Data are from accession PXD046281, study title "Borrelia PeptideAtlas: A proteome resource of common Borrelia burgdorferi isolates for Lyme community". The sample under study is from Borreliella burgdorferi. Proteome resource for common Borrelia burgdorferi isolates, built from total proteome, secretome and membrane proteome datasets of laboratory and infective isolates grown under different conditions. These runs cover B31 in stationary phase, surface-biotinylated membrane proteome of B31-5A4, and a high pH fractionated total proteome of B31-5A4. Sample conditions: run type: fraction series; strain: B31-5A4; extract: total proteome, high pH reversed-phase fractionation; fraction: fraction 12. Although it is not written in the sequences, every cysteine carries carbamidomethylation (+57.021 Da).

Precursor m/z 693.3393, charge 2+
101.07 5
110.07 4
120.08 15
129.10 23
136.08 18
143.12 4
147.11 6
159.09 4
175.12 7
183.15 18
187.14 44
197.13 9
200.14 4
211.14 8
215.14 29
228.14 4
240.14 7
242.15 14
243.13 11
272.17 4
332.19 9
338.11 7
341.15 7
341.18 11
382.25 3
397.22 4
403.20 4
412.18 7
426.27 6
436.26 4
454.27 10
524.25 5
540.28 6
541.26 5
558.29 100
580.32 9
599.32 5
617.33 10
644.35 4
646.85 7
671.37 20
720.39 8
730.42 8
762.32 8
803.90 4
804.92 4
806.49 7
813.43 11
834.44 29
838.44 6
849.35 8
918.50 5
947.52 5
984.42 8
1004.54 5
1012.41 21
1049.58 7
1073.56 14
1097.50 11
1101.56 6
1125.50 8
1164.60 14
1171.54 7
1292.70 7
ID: TIS(ph)GLYIPENAK (very high)
Mods: phosphorylation on S3; Chemical formula: C59H97N14O22P; Matched intensity: 61%; Measured neutral mass: 1384.664 Da
Assigned peaks: y1-H2O+ 129.10 | immonium Y 136.08 | y1+ 147.11 | internal IP-CO 183.15 | a2+ 187.14 | b2-H2O+ 197.13 | y2-H2O+ 200.14 | internal IP 211.14 | b2+ 215.14 | y3+ 332.19 | internal IS(ph)G 338.11 | internal PEN 341.15 | b4-H3PO4+ 341.18 | internal PENA 412.18 | b5-H3PO4+ 454.27 | y5-H2O+ 540.28 | y5-NH3+ 541.26 | y5+ 558.29 | b6-H3PO4+ 617.33 | precursor-H3PO4++ 644.35 | y6+ 671.37 | b7-H3PO4+ 730.42 | y7+ 834.44 | y8+ 947.52 | y9+ 1004.54 | y10-H3PO4+ 1073.56 | y10+ 1171.54